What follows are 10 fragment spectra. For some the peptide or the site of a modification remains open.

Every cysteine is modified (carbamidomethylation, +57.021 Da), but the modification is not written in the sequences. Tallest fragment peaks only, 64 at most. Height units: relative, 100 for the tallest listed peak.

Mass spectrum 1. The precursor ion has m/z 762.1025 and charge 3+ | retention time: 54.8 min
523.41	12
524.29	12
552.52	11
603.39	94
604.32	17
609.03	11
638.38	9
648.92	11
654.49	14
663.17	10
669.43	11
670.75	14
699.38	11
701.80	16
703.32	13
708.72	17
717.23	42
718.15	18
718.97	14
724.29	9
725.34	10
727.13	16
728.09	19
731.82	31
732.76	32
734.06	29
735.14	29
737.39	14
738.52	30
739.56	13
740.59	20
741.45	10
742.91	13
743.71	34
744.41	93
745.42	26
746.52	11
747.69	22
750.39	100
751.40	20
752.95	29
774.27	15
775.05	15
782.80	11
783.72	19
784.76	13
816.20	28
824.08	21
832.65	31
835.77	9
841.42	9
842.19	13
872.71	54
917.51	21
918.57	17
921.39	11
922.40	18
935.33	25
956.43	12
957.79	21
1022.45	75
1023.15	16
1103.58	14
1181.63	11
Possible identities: {"QIEAVLTLLEEKNTVPFIAR": "99%"}
PTMs: none | Formula: C104H174N26O31 | Precursor error: +0.8 ppm | Residues whose order the peaks leave open: Q1-I2, A4-V5, T7-K12, N13-V15, P16-R20
Fragment ions:
523.41	12	?
524.29	12	?
552.52	11	?
603.39	94	y5
604.32	17	y5 isotope
609.03	11	?
638.38	9	?
648.92	11	?
654.49	14	b6
663.17	10	?
669.43	11	?
670.75	14	?
699.38	11	?
701.80	16	?
703.32	13	?
708.72	17	?
717.23	42	?
718.15	18	?
718.97	14	?
724.29	9	?
725.34	10	?
727.13	16	?
728.09	19	?
731.82	31	?
732.76	32	?
734.06	29	?
735.14	29	?
737.39	14	b7-H2O
738.52	30	?
739.56	13	?
740.59	20	?
741.45	10	?
742.91	13	?
743.71	34	?
744.41	93	?
745.42	26	?
746.52	11	?
747.69	22	?
750.39	100	?
751.40	20	?
752.95	29	?
774.27	15	?
775.05	15	?
782.80	11	?
783.72	19	?
784.76	13	?
816.20	28	y14 2+
824.08	21	?
832.65	31	b15-H2O 2+
835.77	9	?
841.42	9	b15 2+
842.19	13	?
872.71	54	y15 2+
917.51	21	y8
918.57	17	?
921.39	11	?
922.40	18	?
935.33	25	?
956.43	12	?
957.79	21	y17 2+
1022.45	75	y18 2+
1023.15	16	?
1103.58	14	?
1181.63	11	?

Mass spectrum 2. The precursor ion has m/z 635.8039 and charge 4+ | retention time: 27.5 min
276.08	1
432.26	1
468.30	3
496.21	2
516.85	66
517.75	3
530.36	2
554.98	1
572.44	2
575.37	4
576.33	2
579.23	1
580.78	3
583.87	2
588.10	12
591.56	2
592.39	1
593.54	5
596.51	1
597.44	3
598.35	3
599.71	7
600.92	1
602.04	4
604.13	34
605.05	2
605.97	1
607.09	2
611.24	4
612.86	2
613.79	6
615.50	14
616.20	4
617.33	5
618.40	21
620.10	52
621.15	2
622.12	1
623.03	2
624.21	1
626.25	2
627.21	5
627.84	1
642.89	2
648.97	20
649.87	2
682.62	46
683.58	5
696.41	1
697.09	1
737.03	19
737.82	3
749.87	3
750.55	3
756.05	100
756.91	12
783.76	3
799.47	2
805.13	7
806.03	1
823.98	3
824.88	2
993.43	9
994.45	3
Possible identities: {"AGM(+15.99)GYTGSHDLRELREEAQFTR": "90%"}
PTMs: oxidation on M3 | Formula: C106H166N34O37S | Precursor error: -0.3 ppm | Species: Staphylococcus aureus | Residues whose order the peaks leave open: A1-G4, G7-D10, L11-E13, L14-R22
Fragment ions:
276.08	1	?
432.26	1	?
468.30	3	?
496.21	2	b5
516.85	66	y12 3+
517.75	3	?
530.36	2	?
554.98	1	?
572.44	2	?
575.37	4	y9 2+
576.33	2	?
579.23	1	?
580.78	3	?
583.87	2	?
588.10	12	?
591.56	2	?
592.39	1	?
593.54	5	?
596.51	1	?
597.44	3	?
598.35	3	?
599.71	7	?
600.92	1	?
602.04	4	?
604.13	34	?
605.05	2	?
605.97	1	?
607.09	2	?
611.24	4	?
612.86	2	?
613.79	6	?
615.50	14	?
616.20	4	?
617.33	5	?
618.40	21	?
620.10	52	?
621.15	2	?
622.12	1	?
623.03	2	?
624.21	1	?
626.25	2	?
627.21	5	?
627.84	1	?
642.89	2	?
648.97	20	y16 3+
649.87	2	?
682.62	46	y17 3+
683.58	5	?
696.41	1	?
697.09	1	?
737.03	19	y18 3+
737.82	3	?
749.87	3	?
750.55	3	?
756.05	100	y19 3+ or b20 3+
756.91	12	?
783.76	3	?
799.47	2	?
805.13	7	?
806.03	1	?
823.98	3	?
824.88	2	?
993.43	9	b10
994.45	3	b10 isotope

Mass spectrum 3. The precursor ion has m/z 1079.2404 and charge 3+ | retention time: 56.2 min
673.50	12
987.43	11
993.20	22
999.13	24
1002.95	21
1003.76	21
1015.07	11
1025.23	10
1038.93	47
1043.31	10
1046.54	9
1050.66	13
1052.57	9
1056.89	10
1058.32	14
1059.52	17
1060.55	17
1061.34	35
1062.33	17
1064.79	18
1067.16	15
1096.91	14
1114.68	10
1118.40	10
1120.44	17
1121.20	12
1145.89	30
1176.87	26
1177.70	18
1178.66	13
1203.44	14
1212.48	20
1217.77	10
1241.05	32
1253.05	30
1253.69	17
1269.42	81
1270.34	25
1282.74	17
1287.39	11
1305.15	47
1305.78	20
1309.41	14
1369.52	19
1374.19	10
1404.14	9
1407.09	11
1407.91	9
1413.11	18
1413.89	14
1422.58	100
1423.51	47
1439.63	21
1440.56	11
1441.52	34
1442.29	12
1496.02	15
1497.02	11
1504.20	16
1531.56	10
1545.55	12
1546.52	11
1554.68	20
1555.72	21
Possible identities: {"KTYPEITLVAGNVATAEATKDLFEAGADIVK": "99%"}
PTMs: none | Formula: C145H235N35O48 | Precursor error: -0.9 ppm | Species: Staphylococcus aureus | Residues whose order the peaks leave open: T2-Y3, P4-I6, T7-L8, V9-A10, G11-T19, K20-F23, A25-I29, V30-K31
Fragment ions:
673.50	12	y7
987.43	11	?
993.20	22	?
999.13	24	?
1002.95	21	?
1003.76	21	?
1015.07	11	?
1025.23	10	?
1038.93	47	?
1043.31	10	?
1046.54	9	?
1050.66	13	?
1052.57	9	?
1056.89	10	?
1058.32	14	?
1059.52	17	?
1060.55	17	y21 2+
1061.34	35	?
1062.33	17	?
1064.79	18	?
1067.16	15	?
1096.91	14	?
1114.68	10	?
1118.40	10	?
1120.44	17	?
1121.20	12	?
1145.89	30	y23 2+
1176.87	26	?
1177.70	18	?
1178.66	13	?
1203.44	14	?
1212.48	20	?
1217.77	10	b23 2+
1241.05	32	?
1253.05	30	y25 2+
1253.69	17	?
1269.42	81	?
1270.34	25	?
1282.74	17	?
1287.39	11	?
1305.15	47	?
1305.78	20	y12
1309.41	14	?
1369.52	19	?
1374.19	10	?
1404.14	9	?
1407.09	11	?
1407.91	9	?
1413.11	18	?
1413.89	14	?
1422.58	100	y28 2+
1423.51	47	?
1439.63	21	?
1440.56	11	?
1441.52	34	?
1442.29	12	?
1496.02	15	b29 2+
1497.02	11	?
1504.20	16	?
1531.56	10	?
1545.55	12	b30 2+ or y30-H2O 2+
1546.52	11	?
1554.68	20	y30 2+
1555.72	21	?

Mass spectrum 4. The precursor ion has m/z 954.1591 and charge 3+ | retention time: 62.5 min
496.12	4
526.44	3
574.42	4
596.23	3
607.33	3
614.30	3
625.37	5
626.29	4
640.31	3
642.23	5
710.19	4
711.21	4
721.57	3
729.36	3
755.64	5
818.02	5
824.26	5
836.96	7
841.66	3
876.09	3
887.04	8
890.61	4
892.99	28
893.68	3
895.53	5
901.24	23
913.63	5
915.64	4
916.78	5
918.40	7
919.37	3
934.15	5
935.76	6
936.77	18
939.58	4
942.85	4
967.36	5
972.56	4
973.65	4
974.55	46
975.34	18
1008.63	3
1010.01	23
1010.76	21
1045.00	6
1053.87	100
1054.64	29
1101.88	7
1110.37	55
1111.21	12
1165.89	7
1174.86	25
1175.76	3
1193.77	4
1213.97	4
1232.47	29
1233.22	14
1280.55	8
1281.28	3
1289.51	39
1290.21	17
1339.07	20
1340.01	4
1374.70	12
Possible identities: {"IAVNDELSAFEDSIEQAIELVKVDGR": "90%"}
PTMs: none | Formula: C124H202N32O45 | Precursor error: +1.8 ppm | Species: Staphylococcus aureus | Residues whose order the peaks leave open: I1-A2, E11-I18, E19-V21, K22-R26
Fragment ions:
496.12	4	?
526.44	3	?
574.42	4	y5
596.23	3	?
607.33	3	?
614.30	3	?
625.37	5	b6-NH3
626.29	4	?
640.31	3	?
642.23	5	b6
710.19	4	?
711.21	4	?
721.57	3	?
729.36	3	?
755.64	5	?
818.02	5	?
824.26	5	?
836.96	7	?
841.66	3	?
876.09	3	?
887.04	8	?
890.61	4	?
892.99	28	y24 3+
893.68	3	?
895.53	5	b9-H2O
901.24	23	y16 2+
913.63	5	b9
915.64	4	y8
916.78	5	?
918.40	7	?
919.37	3	?
934.15	5	?
935.76	6	?
936.77	18	?
939.58	4	?
942.85	4	?
967.36	5	?
972.56	4	?
973.65	4	b18 2+
974.55	46	y17 2+
975.34	18	?
1008.63	3	?
1010.01	23	y18 2+
1010.76	21	?
1045.00	6	?
1053.87	100	y19 2+
1054.64	29	?
1101.88	7	?
1110.37	55	y20 2+
1111.21	12	?
1165.89	7	?
1174.86	25	y21 2+
1175.76	3	?
1193.77	4	?
1213.97	4	?
1232.47	29	y22 2+
1233.22	14	?
1280.55	8	y23-H2O 2+ or y23-NH3 2+
1281.28	3	?
1289.51	39	y23 2+
1290.21	17	?
1339.07	20	y24 2+
1340.01	4	?
1374.70	12	?

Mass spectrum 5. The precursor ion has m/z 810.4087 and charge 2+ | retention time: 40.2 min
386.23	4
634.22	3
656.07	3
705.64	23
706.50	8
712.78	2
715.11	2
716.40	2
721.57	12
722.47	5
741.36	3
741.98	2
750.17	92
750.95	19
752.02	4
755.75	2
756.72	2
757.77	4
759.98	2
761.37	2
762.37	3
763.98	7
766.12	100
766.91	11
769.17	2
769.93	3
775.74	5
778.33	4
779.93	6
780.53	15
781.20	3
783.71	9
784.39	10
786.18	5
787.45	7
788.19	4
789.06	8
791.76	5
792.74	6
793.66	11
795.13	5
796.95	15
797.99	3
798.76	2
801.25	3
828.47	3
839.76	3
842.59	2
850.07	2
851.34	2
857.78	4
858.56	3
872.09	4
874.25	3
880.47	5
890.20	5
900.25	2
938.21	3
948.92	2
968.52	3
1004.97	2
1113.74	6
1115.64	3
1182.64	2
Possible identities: unidentified

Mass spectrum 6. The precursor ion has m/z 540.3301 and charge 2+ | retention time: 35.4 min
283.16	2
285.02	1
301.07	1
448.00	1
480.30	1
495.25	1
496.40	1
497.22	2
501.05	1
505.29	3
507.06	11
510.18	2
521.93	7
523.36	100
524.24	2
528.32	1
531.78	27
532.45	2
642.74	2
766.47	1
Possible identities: no peptide assigned

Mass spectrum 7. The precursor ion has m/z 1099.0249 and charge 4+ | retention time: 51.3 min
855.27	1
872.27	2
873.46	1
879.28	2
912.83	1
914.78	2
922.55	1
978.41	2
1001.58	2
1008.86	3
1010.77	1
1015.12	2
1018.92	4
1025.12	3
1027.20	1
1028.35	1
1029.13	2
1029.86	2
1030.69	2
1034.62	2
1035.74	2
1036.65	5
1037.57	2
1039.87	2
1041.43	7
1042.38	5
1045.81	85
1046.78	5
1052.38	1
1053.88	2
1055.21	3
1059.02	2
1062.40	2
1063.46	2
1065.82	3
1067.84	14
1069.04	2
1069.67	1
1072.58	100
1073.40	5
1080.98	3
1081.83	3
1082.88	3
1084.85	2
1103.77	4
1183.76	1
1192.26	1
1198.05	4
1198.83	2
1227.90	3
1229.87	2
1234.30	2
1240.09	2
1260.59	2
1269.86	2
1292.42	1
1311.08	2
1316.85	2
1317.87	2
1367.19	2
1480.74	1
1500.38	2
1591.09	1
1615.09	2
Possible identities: none found

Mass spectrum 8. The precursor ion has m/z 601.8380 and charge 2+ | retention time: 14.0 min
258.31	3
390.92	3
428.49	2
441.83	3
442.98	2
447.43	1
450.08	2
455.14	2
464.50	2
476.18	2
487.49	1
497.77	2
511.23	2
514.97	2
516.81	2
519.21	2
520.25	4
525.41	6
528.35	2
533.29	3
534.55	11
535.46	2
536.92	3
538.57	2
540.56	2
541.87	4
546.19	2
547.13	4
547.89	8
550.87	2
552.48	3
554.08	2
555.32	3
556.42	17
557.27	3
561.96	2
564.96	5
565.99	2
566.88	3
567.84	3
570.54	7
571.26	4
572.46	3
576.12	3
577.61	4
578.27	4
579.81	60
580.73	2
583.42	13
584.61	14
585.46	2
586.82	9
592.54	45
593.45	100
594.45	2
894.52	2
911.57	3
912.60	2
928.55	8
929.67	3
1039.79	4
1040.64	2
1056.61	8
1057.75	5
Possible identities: unknown

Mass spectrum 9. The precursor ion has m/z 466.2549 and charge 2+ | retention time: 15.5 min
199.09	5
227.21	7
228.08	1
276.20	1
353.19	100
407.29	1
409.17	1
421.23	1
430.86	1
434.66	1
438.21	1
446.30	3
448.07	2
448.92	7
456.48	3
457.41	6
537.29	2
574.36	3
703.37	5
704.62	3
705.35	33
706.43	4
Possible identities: {"LIPAGTGM(+15.99)R": "55%"}
Fragment ions:
199.09	5	a2
227.21	7	b2
228.08	1	?
276.20	1	?
353.19	100	y7 2+
407.29	1	?
409.17	1	?
421.23	1	?
430.86	1	?
434.66	1	?
438.21	1	?
446.30	3	?
448.07	2	?
448.92	7	?
456.48	3	?
457.41	6	precursor-H2O 2+
537.29	2	?
574.36	3	?
703.37	5	?
704.62	3	?
705.35	33	y7
706.43	4	y7 isotope

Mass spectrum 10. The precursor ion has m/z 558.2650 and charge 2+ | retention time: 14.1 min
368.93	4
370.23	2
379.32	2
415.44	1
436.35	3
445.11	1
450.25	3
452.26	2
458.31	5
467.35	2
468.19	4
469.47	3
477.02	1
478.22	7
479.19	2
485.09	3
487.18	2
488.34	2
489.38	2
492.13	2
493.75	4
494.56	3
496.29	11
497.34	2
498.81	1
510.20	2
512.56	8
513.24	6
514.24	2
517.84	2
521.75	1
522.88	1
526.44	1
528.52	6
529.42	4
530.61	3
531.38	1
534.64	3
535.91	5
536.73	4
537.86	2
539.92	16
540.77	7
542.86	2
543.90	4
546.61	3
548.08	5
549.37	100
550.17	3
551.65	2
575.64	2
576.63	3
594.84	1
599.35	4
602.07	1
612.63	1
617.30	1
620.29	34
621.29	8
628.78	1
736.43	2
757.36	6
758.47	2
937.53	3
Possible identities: {"EASAHPSNFR": "90%"}
PTMs: none | Formula: C47H70N16O16 | Precursor error: -0.1 ppm | Species: Staphylococcus aureus | Residues whose order the peaks leave open: E1-A4, P6-S7, N8-R10
Fragment ions:
368.93	4	?
370.23	2	?
379.32	2	?
415.44	1	?
436.35	3	y3
445.11	1	?
450.25	3	?
452.26	2	?
458.31	5	?
467.35	2	?
468.19	4	?
469.47	3	?
477.02	1	?
478.22	7	b5-H2O
479.19	2	b5-H2O isotope
485.09	3	?
487.18	2	?
488.34	2	?
489.38	2	?
492.13	2	?
493.75	4	?
494.56	3	?
496.29	11	b5
497.34	2	b5 isotope
498.81	1	?
510.20	2	?
512.56	8	?
513.24	6	?
514.24	2	?
517.84	2	?
521.75	1	?
522.88	1	?
526.44	1	?
528.52	6	?
529.42	4	?
530.61	3	?
531.38	1	?
534.64	3	?
535.91	5	?
536.73	4	?
537.86	2	?
539.92	16	?
540.77	7	?
542.86	2	?
543.90	4	?
546.61	3	?
548.08	5	?
549.37	100	precursor-H2O 2+
550.17	3	?
551.65	2	?
575.64	2	?
576.63	3	?
594.84	1	?
599.35	4	?
602.07	1	?
612.63	1	?
617.30	1	?
620.29	34	y5
621.29	8	y5 isotope
628.78	1	?
736.43	2	?
757.36	6	y6
758.47	2	y6 isotope
937.53	3	?

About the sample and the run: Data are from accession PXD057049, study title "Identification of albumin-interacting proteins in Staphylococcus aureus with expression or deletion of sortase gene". The sample originates from Staphylococcus aureus. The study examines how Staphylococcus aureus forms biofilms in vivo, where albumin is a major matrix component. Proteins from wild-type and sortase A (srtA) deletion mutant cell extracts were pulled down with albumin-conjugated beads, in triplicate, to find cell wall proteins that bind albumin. Experimental condition: genotype: wild type; treatment: albumin bait; extract: albumin pull-down. Cleaved with trypsin. Data were collected with CID fragmentation on LTQ Orbitrap Elite. Low-resolution MS/MS; allow 0.5 m/z on fragment masses.